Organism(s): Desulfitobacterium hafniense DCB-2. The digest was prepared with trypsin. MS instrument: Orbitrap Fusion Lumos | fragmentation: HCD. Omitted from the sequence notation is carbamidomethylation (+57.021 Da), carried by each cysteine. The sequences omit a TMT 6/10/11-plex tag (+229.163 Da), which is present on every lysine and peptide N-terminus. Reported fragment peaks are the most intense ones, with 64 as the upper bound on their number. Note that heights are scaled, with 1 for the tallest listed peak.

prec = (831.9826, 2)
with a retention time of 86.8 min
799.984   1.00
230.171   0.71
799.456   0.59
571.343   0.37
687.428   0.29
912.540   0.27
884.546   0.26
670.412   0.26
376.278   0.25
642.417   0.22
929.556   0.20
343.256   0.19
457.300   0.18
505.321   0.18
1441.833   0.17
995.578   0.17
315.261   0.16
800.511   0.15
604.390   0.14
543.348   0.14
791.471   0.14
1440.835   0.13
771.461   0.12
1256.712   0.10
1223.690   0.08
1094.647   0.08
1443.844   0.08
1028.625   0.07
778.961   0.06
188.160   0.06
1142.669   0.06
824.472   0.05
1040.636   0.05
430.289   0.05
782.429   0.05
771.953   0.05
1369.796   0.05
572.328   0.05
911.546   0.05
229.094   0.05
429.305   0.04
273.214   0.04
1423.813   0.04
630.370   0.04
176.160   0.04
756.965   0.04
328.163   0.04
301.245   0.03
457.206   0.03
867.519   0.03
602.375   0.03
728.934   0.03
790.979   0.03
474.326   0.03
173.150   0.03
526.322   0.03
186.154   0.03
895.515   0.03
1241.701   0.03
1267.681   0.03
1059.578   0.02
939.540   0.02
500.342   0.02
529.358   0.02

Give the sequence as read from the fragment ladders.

The precursor has m/z 831.9826 and charge 2+, which gives a neutral mass of 1661.951 Da.

y series, C-terminal residue first, counted from water plus a proton (19.018):
y1 376.278: +357.260 = K(+229.16)
y2 505.321: +129.043 = E
y3 604.390: +99.069 = V
Final y -> MH+: 1058.57 = an unresolved gap

b ladder, starting at 1.007 for a proton, read from the N-terminus:
b1 343.256: +342.249 = L/I with the terminal +229.16
b2 457.300: +114.044 = N
b3 571.343: +114.043 = N
b4 670.412: +99.069 = V
b5 799.456: +129.044 = E
b6 912.540: +113.084 = L/I
b7 1059.578: +147.038 = M(+15.99)
Gap from the last b ion to MH+ - H2O: 585.37 = an unresolved gap

The peptide in the match is LNNVEIM(ox)VEK, at 1661.943 Da by calculation. These steps cannot tell L from I.

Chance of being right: 0.99
Assigned peaks:
y1+ +K 376.278
y2+ +E 505.321
y3+ +V 604.390
b1+ +L 343.256
b2+ +N 457.300
b3+ +N 571.343
b4+ +V 670.412
b5+ +E 799.456
b6+ +I 912.540
b7+ +M(ox) 1059.578
y4-CH4SO+ 687.428
y5-CH4SO+ 800.511
y6-CH4SO+ 929.556
y7-CH4SO+ 1028.625
y8-CH4SO+ 1142.669
y9-CH4SO+ 1256.712
b5-NH3+ 782.429
b6-NH3+ 895.515
b7-CH4SO+ 995.578
b8-CH4SO+ 1094.647
b9-CH4SO+ 1223.690
a1+ 315.261
a2+ 429.305
a3+ 543.348
a4+ 642.417
a5+ 771.461
a6+ 884.546
precursor-CH4SO++ 799.984
internal NNV 328.163
internal NNVE 457.206
intact tag 230.171